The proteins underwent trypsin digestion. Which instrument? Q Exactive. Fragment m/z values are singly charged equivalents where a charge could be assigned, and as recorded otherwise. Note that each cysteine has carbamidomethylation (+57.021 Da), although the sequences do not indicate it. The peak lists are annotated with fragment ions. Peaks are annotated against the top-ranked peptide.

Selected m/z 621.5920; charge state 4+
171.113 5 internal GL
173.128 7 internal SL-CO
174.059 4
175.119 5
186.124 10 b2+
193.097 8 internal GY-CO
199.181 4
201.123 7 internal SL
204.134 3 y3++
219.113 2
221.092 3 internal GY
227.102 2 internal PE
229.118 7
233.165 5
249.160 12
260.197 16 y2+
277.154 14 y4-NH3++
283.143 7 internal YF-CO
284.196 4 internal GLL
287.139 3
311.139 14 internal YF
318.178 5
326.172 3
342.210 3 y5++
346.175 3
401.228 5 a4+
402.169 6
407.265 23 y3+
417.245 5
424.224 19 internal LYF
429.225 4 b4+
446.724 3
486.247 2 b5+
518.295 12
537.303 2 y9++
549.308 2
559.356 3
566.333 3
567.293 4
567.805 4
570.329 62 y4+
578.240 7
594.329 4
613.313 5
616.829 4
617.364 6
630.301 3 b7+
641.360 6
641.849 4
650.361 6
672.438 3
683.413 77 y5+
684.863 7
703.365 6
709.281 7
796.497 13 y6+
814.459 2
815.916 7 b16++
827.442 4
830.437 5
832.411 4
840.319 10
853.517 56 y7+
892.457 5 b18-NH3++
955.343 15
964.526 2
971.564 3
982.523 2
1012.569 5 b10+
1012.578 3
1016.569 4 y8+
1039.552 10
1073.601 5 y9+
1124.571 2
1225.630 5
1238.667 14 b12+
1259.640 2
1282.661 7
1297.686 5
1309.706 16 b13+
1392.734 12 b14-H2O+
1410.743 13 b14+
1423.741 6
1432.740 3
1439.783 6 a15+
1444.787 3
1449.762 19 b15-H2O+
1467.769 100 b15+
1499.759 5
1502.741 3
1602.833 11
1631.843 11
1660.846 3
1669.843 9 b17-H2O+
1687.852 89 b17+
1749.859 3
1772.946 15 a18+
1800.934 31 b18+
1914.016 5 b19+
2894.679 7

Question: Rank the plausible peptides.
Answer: GKGWGGSLLRPEATGYGLLYFIK
Probability: 99%
Competing matches: none close

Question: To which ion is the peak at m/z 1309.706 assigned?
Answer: For m/z 1309.706, the assignment is b13+: the first 13 residues (GKGWGGSLLRPEA), charge 1+.

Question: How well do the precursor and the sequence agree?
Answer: Error +0.7 ppm vs. calculated m/z 621.5916.

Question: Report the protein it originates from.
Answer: Glutamate dehydrogenase (NEMVEDRAFT_v1g169502, A7SE06), residues 199 to 221.

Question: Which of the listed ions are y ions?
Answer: y2, y3, y4, y5, y6, y7, y8 and y9.